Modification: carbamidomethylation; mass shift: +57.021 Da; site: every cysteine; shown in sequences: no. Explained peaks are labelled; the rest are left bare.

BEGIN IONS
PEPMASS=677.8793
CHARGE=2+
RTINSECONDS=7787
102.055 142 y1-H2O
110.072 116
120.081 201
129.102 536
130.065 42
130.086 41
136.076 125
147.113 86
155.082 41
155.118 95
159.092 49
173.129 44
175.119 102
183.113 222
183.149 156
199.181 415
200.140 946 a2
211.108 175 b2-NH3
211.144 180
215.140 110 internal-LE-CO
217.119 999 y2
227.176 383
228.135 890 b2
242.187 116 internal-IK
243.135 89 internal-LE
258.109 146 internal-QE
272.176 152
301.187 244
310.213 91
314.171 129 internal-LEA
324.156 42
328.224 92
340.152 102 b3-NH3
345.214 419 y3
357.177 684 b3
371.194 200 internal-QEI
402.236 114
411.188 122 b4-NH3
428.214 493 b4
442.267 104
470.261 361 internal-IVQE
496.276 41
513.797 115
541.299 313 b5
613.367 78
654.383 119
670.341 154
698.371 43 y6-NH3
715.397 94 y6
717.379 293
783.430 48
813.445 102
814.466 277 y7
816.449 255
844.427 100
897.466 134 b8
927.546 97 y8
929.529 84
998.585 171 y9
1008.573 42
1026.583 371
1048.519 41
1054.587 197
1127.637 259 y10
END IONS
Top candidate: NLEAIVQEIKPT
P(correct): 90%
Monoisotopic mass: 1353.7504 Da | Mass error: -4.7 ppm | From protein: NADP-dependent malic enzyme (ME1, P48163) | Location: 363-374 | Organism: Homo sapiens | Precursor neutral mass: 1353.744 Da | Order taken from the database: N1-L2, Q7-E8, P11-T12

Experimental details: The biological material was derived from Homo sapiens. The sample: material: stimulated saliva; extract: LysC and trypsin digest; method: nano-LC C18 reversed phase, Q Exactive HF, top12 DDA HCD. Peptide fragmentation: HCD.